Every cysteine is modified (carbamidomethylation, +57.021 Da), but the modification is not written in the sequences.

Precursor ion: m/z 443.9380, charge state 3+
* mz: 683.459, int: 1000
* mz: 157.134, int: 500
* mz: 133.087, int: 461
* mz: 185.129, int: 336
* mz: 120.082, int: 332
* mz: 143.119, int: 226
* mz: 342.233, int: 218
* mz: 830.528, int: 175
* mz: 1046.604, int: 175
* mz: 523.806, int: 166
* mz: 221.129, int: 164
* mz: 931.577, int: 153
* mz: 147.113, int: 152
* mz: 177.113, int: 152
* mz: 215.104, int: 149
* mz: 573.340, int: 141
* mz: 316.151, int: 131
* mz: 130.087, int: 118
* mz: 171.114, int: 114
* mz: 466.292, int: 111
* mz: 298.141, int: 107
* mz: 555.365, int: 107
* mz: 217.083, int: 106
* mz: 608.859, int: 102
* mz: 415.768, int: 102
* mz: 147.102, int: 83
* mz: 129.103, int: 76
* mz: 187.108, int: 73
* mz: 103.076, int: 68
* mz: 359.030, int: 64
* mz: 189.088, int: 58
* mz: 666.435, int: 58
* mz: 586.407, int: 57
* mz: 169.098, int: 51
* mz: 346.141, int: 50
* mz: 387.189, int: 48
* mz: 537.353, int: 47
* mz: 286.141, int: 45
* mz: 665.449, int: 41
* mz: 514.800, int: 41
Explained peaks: 120.082: imm(F), 129.103: y1-H2O, 130.087: y1-NH3, 143.119: AV-CO internal, 147.113: y1, 157.134: a2, 169.098: PA internal, 171.114: AV internal, 185.129: b2, 187.108: VD-CO internal, 189.088: DT-CO internal, 215.104: VD internal, 217.083: DT internal, 286.141: AVD internal, 298.141: VDT-H2O internal, 316.151: VDT internal, 342.233: y6++, 387.189: AVDT internal, 415.768: y7++, 466.292: y8++, 514.800: y9-H2O++, 523.806: y9++, 537.353: PARVI internal, 573.340: y10++, 586.407: y5, 608.859: y11++, 666.435: y6-NH3, 683.459: y6, 830.528: y7, 931.577: y8, 1046.604: y9
Best hit: LAVDTFPARVIK
How sure: 99%
Modifications: none; Elemental formula: C62H104N16O16; Calculated mass: 1328.7816 Da; Precursor mass error: +7.9 ppm; Matched intensity: 81%; Bonds covered: 8 of 11; Taxon: Homo sapiens

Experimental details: The sample originates from Homo sapiens. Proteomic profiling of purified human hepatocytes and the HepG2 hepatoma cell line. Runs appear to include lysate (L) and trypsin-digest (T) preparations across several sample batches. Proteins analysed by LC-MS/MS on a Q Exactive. Sample conditions: method: Q Exactive, LC-MS/MS. The protein sample was treated with trypsin for digestion. For these spectra the fragmentation method was HCD.